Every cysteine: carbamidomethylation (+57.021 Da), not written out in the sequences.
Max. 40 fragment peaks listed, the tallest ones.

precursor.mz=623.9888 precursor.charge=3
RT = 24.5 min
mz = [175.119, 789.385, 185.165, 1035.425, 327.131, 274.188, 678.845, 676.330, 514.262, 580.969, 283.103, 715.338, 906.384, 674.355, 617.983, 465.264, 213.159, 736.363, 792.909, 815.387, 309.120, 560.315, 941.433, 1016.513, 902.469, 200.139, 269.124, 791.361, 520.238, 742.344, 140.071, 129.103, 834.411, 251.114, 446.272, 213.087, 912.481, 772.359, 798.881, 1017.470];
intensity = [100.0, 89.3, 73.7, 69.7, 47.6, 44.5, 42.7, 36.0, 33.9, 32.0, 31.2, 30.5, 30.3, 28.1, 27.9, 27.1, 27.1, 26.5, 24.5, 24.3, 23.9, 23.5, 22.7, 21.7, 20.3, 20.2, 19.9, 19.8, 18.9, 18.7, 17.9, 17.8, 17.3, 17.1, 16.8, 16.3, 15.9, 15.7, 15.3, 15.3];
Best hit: ERIDNSPEQEREIVR (0.99)
Mods: none; Error: +5.6 ppm; Cleavages seen: 9 of 14; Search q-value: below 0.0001
Matched peaks:
175.119: y1
274.188: y2
678.845: y11^2
514.262: b4
580.969: y14^3
715.338: b6
617.983: precursor-18^3
465.264: y7^2
736.363: y12^2
792.909: y13^2
941.433: b8
269.124: b2-17
742.344: b12^2
798.881: b13^2

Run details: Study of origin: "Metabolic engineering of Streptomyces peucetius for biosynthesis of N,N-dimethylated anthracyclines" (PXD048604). Derived from Streptomyces peucetius subsp. caesius. Protease used: trypsin. Instrument: Q Exactive HF (fragmentation by HCD).